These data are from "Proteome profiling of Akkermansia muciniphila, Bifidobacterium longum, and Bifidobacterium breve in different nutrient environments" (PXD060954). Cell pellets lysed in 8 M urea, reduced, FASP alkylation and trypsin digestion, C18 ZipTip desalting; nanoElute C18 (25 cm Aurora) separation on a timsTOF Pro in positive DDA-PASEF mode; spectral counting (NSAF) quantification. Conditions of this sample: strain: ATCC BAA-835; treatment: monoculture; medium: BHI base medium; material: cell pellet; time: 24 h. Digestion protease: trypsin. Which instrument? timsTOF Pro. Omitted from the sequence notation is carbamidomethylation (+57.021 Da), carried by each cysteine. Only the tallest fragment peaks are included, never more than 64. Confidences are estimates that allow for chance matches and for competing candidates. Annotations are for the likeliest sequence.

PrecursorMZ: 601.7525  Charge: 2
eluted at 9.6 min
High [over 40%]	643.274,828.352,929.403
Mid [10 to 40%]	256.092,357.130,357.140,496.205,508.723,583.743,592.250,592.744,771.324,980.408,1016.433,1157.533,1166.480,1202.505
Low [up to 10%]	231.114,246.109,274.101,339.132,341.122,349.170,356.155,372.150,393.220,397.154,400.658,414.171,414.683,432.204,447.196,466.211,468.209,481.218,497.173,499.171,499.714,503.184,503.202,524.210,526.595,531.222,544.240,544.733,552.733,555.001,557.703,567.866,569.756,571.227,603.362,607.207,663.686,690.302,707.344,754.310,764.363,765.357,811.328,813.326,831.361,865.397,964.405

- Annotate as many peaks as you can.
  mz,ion
349.170,y3 +SDK
496.205,y4 +M[+15.9949]
643.274,y5 +F
771.324,y6 +Q
828.352,y7 +G
414.683,y7(2+)
929.403,y8 +T
1016.433,y9 +S
508.723,y9(2+)
544.240,y10(2+) +A
274.101,b3 +DAS
754.310,y6-NH3
811.328,y7-NH3
865.397,y8-CH4SO
499.714,y9-H2O(2+)
256.092,b3-H2O
357.140,b4-H2O
246.109,a3
569.756,precursor-CH4SO(2+)
592.744,precursor-H2O(2+)
497.173,internal-FM[+15.9949]SD

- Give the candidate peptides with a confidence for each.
  DASTGQFM[+15.9949]SDK - high

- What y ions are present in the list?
  y3, y4, y5, y6, y7, y8, y9 and y10.